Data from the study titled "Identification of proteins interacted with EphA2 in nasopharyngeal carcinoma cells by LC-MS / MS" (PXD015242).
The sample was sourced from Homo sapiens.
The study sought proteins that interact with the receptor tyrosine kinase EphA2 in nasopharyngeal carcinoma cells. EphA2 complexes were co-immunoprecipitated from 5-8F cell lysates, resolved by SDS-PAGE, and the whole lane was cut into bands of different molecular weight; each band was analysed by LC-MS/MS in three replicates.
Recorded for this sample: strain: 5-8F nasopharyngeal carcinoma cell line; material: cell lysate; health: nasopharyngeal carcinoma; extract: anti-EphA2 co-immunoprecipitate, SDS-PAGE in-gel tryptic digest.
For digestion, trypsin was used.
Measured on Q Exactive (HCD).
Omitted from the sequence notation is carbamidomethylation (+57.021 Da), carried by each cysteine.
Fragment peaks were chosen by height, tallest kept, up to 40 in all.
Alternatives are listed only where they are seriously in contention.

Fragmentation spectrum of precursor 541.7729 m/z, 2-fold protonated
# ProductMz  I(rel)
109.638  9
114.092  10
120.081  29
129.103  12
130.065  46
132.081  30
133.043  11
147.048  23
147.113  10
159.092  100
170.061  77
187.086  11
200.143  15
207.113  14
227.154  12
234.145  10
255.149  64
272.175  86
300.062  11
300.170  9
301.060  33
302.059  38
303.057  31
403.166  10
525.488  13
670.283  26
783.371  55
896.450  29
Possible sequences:
1. WLLECFSK: 0.99
Molecular formula: C51H75N11O13S
Calculated monoisotopic mass: 1081.5267 Da
Cleavages seen: 5 of 7
From protein: DNA topoisomerase 2-binding protein 1 (TOPBP1, Q92547)
Residues: 426-433
Organism: Homo sapiens
Identified fragments: 159.092 = W immonium, 272.175 = a2, 783.371 = y6, 896.450 = y7, 120.081 = F immonium, 670.283 = y5, 129.103 = y1-H2O, 133.043 = C(cam) immonium, 403.166 = int LEC, 147.113 = y1, 234.145 = y2, 300.170 = b2